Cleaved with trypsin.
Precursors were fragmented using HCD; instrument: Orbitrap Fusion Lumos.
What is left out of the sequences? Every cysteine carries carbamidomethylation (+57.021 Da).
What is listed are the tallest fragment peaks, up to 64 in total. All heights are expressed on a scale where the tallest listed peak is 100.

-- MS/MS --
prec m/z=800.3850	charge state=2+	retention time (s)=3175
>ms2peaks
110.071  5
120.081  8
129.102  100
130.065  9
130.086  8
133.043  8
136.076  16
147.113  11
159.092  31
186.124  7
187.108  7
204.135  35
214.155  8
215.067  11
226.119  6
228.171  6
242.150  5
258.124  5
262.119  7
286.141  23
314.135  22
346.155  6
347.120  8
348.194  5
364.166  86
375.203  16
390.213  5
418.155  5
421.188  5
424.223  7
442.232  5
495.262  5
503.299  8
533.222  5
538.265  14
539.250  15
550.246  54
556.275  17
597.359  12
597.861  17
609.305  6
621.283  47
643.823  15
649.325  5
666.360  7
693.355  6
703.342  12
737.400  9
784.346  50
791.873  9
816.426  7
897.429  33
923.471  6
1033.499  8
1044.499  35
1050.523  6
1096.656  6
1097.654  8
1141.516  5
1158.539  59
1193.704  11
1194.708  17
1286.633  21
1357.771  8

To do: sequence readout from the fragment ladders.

The precursor has m/z 800.3850 and charge 2+, which gives a neutral mass of 1598.755 Da.

y series (read from the C-terminus; start 19.018, water plus a proton):
y1 147.113: +128.095 = K
y2 204.135: +57.022 = G
y3 364.166: +160.031 = C(+57.02)
y4 550.246: +186.080 = W
y5 621.283: +71.037 = A
y6 784.346: +163.063 = Y
y7 897.429: +113.083 = L/I
y8 1044.499: +147.070 = F
y9 1158.539: +114.040 = N
y10 1286.633: +128.094 = K
The whole peptide (MH+) lies 313.13 above the last y ion, matching a gap, left open

From the N-terminus, the b series, with one proton (1.007) as its origin:
b ion 215.067: +214.060 = a gap, left open
b ion 314.135: +99.068 = V
b ion 442.232: +128.097 = K
b ion 556.275: +114.043 = N
b ion 703.342: +147.067 = F
b ion 816.426: +113.084 = L/I
b ion 1050.523: +234.097 = a mass that would fit A + Y, or F + S, or H + P

Combined: [214.060]VKNFLYAWCGK. These steps give only the mass of each gap. Leu and Ile weigh the same, so both are written L.

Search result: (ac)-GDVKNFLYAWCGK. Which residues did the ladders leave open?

214.060 = (ac)-GD (calculated 214.059)
Its calculated mass is 1598.755 Da, and the precursor gives 1598.755.

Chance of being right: 0.99
Marked peaks: {"120.081": "imm. F", "129.102": "y1-H2O", "130.086": "y1-NH3", "133.043": "imm. C(cam)", "136.076": "imm. Y", "147.113": "y1", "159.092": "imm. W", "186.124": "y2-H2O", "187.108": "y2-NH3", "204.135": "y2", "215.067": "b2", "228.171": "int. VK", "258.124": "int. AW", "262.119": "int. NF", "286.141": "a3", "314.135": "b3", "346.155": "y3-H2O", "347.120": "int. WC", "348.194": "int. LYA", "364.166": "y3", "375.203": "int. NFL", "390.213": "int. KNF", "418.155": "int. AWC", "421.188": "int. YAW", "424.223": "b4-H2O", "442.232": "b4", "495.262": "int. FLYA", "503.299": "int. KNFL", "533.222": "y4-NH3", "538.265": "b5-H2O", "539.250": "b5-NH3", "550.246": "y4", "556.275": "b5", "621.283": "y5", "643.823": "y10++", "693.355": "y11++", "703.342": "b6", "784.346": "y6", "791.873": "prec-NH3++", "816.426": "b7", "897.429": "y7", "1033.499": "b9-NH3", "1044.499": "y8", "1050.523": "b9", "1141.516": "y9-NH3", "1158.539": "y9", "1286.633": "y10"}